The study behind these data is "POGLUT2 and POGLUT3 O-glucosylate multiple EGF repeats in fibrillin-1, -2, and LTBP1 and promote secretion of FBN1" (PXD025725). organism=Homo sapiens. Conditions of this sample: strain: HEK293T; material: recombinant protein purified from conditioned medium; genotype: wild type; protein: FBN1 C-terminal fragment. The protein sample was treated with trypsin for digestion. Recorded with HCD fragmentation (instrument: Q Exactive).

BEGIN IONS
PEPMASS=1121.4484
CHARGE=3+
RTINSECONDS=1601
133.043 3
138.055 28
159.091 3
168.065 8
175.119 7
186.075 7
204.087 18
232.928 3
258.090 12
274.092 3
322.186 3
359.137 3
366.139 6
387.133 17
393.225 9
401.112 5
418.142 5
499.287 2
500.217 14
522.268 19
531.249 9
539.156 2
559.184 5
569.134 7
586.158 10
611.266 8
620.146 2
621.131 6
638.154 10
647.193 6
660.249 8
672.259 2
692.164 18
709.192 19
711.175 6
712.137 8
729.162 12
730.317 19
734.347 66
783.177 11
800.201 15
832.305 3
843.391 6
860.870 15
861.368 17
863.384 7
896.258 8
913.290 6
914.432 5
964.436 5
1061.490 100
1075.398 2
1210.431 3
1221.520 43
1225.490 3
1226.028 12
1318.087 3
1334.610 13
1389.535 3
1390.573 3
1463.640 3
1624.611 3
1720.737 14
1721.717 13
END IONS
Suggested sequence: QEC(cam)C(triox)C(cam)ALKGEGWGDPC(cam)ELC(cam)PTEPDEAFR
Confidence in the match: 90%
Runners-up: none
Modifications: carbamidomethylation on C3, trioxidation on C4, carbamidomethylation on C5, carbamidomethylation on C16 and carbamidomethylation on C19
Protein: Fibrillin-1 (FBN1, P35555)
Residues: 2081-2108
Protein's organism: Homo sapiens
Neutral mass: 3361.323 Da
Fragment matches: 175.119 -> y1, 322.186 -> y2, 393.225 -> y3, 522.268 -> y4, 734.347 -> y6, 863.384 -> y7, 964.436 -> y8, 1061.490 -> y9, 531.249 -> y9^2+, 1221.520 -> y10, 611.266 -> y10^2+, 1334.610 -> y11, 1463.640 -> y12, 1720.737 -> y14, 860.870 -> y14^2+, 418.142 -> b3, 569.134 -> b4, 729.162 -> b5, 800.201 -> b6, 913.290 -> b7, 401.112 -> b3-17, 712.137 -> b5-17, 783.177 -> b6-17, 896.258 -> b7-17, 1210.431 -> b10-17, 258.090 -> internal-PC(cam), 359.137 -> internal-WGD, 387.133 -> internal-PC(cam)E, 500.217 -> internal-PC(cam)EL, 660.249 -> internal-PC(cam)ELC(cam), 133.043 -> C(cam) immonium, 159.091 -> W immonium, 861.368 -> y14^2+ iso1